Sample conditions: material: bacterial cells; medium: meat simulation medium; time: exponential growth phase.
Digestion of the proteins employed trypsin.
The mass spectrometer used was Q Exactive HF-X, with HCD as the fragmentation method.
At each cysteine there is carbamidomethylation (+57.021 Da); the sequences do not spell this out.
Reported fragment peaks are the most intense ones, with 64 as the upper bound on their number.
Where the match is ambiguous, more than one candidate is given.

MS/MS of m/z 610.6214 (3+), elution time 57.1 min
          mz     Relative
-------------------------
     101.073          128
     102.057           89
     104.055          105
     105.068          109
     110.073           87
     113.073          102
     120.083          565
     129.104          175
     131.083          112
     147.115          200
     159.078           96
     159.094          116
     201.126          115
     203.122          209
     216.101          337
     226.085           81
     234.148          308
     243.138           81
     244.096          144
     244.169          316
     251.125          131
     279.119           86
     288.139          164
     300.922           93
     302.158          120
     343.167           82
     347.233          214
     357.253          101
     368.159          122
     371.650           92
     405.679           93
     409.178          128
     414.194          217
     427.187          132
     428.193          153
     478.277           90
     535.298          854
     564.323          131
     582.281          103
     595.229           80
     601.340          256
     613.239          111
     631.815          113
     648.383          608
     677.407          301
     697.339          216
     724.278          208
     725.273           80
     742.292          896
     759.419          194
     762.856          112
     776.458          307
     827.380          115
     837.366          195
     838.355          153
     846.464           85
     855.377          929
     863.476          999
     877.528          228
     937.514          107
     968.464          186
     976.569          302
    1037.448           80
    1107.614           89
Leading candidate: GTFMMVFDHYEDLPK
Est. probability: 0.99
Modifications: none
Mass error: +14.2 ppm
Bonds covered: 8 of 14
Observed mass: 1828.842 Da
Order not shown by the fragments: G1-T2, F7-D12
Peaks accounted for: 147.115 is y1; 244.169 is y2; 357.253 is y3; 582.281 is y9++; 631.815 is y10++; 697.339 is y11++; 762.856 is y12++; 159.078 is b2; 129.104 is y1-H2O; 827.380 is y13-H2O++; 288.139 is b3-H2O; 131.083 is a2; 102.057 is immonium E; 104.055 is immonium M; 110.073 is immonium H; 120.083 is immonium F
Probable co-eluting peptide: ETHMNELISQLGMLSK, 3+, precursor 610.98. Ions: 234.148 is y2; 347.233 is y3; 368.159 is b3; 478.277 is y4; 535.298 is y5; 648.383 is y6; 742.292 is b6; 855.377 is b7; 863.476 is y8; 968.464 is b8